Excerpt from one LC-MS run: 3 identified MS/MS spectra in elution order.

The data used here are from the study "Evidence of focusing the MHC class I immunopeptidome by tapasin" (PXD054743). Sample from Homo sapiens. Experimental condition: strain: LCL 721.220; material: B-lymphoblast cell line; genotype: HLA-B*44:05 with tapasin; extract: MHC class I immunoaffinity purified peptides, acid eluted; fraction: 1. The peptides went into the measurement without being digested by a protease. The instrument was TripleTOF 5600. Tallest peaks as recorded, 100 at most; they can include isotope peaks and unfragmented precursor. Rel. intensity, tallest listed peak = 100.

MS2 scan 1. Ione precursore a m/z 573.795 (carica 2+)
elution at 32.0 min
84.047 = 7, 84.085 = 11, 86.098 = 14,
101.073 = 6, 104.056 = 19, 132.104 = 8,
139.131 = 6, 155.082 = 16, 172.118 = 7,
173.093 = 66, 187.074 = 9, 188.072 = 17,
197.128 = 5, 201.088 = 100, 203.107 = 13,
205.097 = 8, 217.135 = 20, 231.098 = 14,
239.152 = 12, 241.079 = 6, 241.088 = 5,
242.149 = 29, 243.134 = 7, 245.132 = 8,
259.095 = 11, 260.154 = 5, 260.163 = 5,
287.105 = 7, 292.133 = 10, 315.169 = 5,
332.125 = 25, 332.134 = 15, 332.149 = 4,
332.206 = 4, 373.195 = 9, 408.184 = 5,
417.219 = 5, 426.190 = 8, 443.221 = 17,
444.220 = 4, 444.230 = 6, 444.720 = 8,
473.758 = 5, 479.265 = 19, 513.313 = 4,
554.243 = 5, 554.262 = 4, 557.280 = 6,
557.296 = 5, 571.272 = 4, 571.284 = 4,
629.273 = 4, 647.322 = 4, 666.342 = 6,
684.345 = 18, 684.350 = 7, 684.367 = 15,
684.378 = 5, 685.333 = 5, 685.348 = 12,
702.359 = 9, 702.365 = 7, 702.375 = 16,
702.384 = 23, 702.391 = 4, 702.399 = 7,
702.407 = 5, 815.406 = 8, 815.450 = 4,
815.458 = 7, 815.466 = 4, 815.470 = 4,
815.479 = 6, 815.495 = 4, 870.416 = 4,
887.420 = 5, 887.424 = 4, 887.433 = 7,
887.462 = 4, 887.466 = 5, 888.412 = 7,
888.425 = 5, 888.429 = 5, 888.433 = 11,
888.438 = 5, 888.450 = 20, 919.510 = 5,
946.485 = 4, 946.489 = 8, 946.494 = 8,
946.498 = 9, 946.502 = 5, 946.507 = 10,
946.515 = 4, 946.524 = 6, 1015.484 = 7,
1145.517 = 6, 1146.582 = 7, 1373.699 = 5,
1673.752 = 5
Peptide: AEMIQKGEQL (prob. 0.98)
Backbone bonds with an ion: 5 of 9
Peaks accounted for: immonium L/I (86.098); immonium M (104.056); y1 (132.104); a2 (173.093); b2 (201.088); y2-H2O (242.149); y2-NH3 (243.134); y2 (260.163); int. KGE (315.169); b3 (332.125); int. MIQ (373.195); y8²⁺ (473.758); y5-NH3 (557.296); b6-NH3 (684.345); y6-H2O (684.367); y6 (702.375); y7 (815.466); b8-NH3 (870.416); b8 (887.433); y8 (946.502); b9 (1015.484); precursor (1146.582)

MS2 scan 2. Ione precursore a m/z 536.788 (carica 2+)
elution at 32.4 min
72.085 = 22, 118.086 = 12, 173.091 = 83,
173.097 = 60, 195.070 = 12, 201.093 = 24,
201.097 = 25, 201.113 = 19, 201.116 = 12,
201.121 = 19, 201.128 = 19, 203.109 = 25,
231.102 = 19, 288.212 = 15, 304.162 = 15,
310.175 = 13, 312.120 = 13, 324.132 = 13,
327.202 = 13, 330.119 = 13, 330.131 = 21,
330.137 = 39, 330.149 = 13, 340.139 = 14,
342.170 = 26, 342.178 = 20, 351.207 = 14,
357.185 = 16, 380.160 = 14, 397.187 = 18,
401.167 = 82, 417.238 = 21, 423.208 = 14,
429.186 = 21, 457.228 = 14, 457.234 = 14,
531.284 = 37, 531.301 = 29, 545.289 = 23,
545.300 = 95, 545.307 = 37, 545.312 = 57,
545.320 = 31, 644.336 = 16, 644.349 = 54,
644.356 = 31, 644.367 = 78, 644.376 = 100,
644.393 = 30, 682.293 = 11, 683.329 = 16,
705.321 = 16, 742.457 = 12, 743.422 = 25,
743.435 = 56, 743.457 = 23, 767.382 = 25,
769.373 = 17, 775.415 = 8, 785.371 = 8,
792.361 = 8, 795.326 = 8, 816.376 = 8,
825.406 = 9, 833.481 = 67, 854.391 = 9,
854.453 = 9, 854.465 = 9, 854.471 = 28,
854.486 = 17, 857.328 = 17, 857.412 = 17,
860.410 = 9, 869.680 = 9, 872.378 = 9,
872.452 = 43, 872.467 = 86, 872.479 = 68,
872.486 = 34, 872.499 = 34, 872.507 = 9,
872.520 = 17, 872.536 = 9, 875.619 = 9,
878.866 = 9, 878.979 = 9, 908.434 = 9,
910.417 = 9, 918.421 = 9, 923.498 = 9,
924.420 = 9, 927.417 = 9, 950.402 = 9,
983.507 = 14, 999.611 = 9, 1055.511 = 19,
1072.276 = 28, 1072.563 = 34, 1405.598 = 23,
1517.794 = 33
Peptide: AEEVVQERI (prob. 0.98)
Backbone bonds with an ion: 5 of 8
Peaks accounted for: a2 (173.091); b3-H2O (312.120); b3 (330.131); y4 (545.307); y5 (644.376); b7 (785.371); y7-H2O (854.471); y7 (872.486); precursor (1072.563)

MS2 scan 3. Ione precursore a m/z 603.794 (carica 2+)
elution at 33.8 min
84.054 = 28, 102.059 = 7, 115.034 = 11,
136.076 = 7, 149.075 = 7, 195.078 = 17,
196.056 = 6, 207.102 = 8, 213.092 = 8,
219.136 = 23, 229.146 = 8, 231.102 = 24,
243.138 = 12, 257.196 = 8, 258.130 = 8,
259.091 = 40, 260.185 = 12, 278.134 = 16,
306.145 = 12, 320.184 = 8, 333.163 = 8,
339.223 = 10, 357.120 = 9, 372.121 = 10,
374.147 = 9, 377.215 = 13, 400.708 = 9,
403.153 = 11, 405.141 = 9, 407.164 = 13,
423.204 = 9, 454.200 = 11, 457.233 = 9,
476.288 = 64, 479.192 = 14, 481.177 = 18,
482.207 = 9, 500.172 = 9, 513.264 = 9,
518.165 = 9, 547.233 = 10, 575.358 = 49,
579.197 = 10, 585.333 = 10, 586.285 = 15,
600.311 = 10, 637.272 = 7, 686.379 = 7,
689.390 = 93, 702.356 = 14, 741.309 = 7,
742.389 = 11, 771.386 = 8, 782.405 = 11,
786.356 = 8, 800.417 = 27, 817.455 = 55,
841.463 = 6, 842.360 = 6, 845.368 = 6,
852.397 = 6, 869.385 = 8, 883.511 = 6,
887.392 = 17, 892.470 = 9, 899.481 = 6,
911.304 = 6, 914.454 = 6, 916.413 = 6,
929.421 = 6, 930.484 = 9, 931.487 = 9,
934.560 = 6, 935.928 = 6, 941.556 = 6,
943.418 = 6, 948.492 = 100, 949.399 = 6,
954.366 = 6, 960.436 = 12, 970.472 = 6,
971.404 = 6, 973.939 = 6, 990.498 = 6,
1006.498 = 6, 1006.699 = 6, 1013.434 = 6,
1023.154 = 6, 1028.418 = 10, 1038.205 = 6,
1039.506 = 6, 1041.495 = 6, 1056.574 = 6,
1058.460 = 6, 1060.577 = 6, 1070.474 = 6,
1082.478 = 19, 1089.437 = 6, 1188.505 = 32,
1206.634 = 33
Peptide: EEMQNVRTSL (prob. 0.99)
Backbone bonds with an ion: 7 of 9
Peaks accounted for: y2 (219.136); a2 (231.102); b2 (259.091); y3 (320.184); b3-H2O (372.121); y4 (476.288); b4-H2O (500.172); y5 (575.358); y6 (689.390); y7-NH3 (800.417); y7 (817.455); b7-H2O (869.385); b7 (887.392); y8-H2O (930.484); y8-H2O+i (931.487); y8 (948.492); b9-NH3 (1058.460)